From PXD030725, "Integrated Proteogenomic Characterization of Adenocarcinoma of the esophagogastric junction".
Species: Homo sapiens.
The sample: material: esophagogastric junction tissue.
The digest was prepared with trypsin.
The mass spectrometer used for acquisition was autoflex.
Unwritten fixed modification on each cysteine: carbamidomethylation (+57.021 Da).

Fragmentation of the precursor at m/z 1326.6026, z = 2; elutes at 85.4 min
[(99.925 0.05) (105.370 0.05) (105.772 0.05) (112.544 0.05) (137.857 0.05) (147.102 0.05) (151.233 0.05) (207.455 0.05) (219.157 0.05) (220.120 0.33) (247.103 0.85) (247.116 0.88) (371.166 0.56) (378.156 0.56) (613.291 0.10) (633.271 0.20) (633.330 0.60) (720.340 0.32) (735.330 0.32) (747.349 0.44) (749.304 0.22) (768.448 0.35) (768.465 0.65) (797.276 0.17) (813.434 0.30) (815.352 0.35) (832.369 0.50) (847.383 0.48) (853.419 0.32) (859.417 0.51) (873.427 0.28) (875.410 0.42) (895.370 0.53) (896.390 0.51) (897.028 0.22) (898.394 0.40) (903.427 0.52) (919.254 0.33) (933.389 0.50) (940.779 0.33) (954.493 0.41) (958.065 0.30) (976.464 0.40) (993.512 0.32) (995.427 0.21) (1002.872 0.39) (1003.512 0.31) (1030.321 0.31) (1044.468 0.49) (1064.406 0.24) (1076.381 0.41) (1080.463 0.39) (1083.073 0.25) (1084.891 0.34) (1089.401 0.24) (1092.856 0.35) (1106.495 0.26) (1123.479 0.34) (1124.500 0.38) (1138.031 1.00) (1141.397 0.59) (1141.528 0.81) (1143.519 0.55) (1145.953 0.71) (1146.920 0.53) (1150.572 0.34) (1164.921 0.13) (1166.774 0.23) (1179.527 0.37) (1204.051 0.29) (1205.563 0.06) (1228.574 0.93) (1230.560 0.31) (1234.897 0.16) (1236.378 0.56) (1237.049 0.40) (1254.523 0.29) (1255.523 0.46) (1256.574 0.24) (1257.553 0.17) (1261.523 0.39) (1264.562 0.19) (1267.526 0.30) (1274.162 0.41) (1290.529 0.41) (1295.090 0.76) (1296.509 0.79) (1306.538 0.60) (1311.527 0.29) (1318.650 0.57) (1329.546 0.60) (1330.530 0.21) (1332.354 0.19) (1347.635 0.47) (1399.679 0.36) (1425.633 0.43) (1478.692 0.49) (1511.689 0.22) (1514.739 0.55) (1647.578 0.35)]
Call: MVM[Oxidation]PSWFDLMGLSPDAPEDEAGIK
How sure: 0.50
Not ruled out: M[Oxidation]VMPSWFDLMGLSPDAPEDEAGIK (confidence 0.35)
The site of the modification is ambiguous.
Protein match: Acyl-protein thioesterase 2 (LYPLA2, O95372); Measured neutral mass: 2651.191 Da
Fragment assignments for the leading candidate: {"b3": 378.156, "b7": 895.370, "y10": 1044.468, "b9": 1123.479, "y11-NH3": 1124.500, "y21++": 1138.031, "y11": 1141.528, "y12": 1228.574, "b10": 1254.523, "b11": 1311.527, "b13": 1511.689}